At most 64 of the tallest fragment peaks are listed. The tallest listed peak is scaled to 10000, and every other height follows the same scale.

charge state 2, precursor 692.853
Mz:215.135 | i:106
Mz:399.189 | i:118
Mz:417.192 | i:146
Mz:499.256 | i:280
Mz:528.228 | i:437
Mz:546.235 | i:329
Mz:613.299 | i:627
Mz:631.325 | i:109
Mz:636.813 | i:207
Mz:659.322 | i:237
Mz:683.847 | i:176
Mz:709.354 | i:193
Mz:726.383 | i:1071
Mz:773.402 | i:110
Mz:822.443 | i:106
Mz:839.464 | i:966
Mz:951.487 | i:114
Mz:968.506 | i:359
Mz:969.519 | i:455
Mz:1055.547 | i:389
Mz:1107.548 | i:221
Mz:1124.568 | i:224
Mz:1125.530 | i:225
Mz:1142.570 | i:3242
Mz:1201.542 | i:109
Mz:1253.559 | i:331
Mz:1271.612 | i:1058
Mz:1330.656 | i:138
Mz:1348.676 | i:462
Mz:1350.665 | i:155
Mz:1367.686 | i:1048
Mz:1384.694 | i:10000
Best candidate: LESSEIINHNTK, 0.99
Mods: none
Formula: C58H97N17O22
Monoisotopic mass: 1383.6994 Da
Intensity explained: 85%
Backbone bonds with an ion: 8 of 11
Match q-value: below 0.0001
Order not shown by the fragments: H9-K12
Peak labels:
499.256,y4
613.299,y5
726.383,y6
839.464,y7
968.506,y8
1055.547,y9
1142.570,y10
1271.612,y11
417.192,b4
546.235,b5
659.322,b6
709.354,y6-NH3
822.443,y7-NH3
951.487,y8-NH3
1124.568,y10-H2O
528.228,b5-H2O
215.135,a2
631.325,a6
683.847,prec-H2O^2
1384.694,prec

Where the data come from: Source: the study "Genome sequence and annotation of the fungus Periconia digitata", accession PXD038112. The sample comes from Periconia digitata. Sample details: strain: Y3 (CNCM I-4278); material: mycelium. Enzymatic digestion was performed using trypsin. These spectra were measured on timsTOF Pro.